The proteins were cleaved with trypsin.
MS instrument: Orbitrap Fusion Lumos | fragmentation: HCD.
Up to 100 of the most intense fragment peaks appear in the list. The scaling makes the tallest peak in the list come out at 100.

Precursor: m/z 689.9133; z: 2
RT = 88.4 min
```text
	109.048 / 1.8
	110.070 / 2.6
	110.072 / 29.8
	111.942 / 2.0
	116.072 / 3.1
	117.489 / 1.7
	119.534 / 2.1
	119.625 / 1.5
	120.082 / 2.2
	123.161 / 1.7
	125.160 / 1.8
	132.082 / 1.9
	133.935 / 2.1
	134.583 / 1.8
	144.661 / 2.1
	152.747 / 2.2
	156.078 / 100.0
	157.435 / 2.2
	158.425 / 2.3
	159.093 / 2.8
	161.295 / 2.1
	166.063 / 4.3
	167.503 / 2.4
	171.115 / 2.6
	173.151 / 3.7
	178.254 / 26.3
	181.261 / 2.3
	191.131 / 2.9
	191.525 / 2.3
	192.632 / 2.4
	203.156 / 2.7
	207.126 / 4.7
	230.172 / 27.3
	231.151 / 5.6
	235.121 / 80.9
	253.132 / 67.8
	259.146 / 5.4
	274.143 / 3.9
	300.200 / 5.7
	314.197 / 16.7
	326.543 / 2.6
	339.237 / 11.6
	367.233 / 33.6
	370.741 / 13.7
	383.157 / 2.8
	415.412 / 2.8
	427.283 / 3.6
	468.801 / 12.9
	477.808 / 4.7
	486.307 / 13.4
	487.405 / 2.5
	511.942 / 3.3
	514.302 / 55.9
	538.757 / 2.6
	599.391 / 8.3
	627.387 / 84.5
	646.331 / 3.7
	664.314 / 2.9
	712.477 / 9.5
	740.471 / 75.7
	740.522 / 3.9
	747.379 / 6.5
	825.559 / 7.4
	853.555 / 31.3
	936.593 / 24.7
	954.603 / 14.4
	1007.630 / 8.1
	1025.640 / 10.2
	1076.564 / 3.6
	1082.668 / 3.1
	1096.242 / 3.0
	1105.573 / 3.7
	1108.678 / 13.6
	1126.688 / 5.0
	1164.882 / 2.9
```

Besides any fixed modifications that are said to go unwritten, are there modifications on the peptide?
Yes, it is modified: a TMT 6/10/11-plex tag on the N-terminus.

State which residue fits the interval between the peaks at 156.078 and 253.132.
The spacing of 97.054 matches proline (P), whose residue mass is 97.053.

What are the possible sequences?
* (+229.16)-HFLLLTATPH: 99%

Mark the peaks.
156.078,y_1
253.132,y_2
367.233,b_1
514.302,b_2
627.387,b_3
740.471,b_4
853.555,b_5
427.283,b_5²⁺
954.603,b_6
477.808,b_6²⁺
1025.640,b_7
1126.688,b_8
235.121,y_2-H2O
936.593,b_6-H2O
468.801,b_6-H2O²⁺
1007.630,b_7-H2O
1108.678,b_8-H2O
339.237,a_1
486.307,a_2
599.391,a_3
712.477,a_4
825.559,a_5
274.143,int. TAT
110.072,H immonium
120.082,F immonium
230.172,intact tag

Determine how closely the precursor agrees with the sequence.
The calculated m/z is 689.9059, so the error is +10.8 ppm.

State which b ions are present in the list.
b1, b2, b3, b4, b5, b6, b7 and b8.

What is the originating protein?
Helicase domain protein (Dhaf_0637, B8FV56), residues 262 to 271.

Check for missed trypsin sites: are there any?
It has none.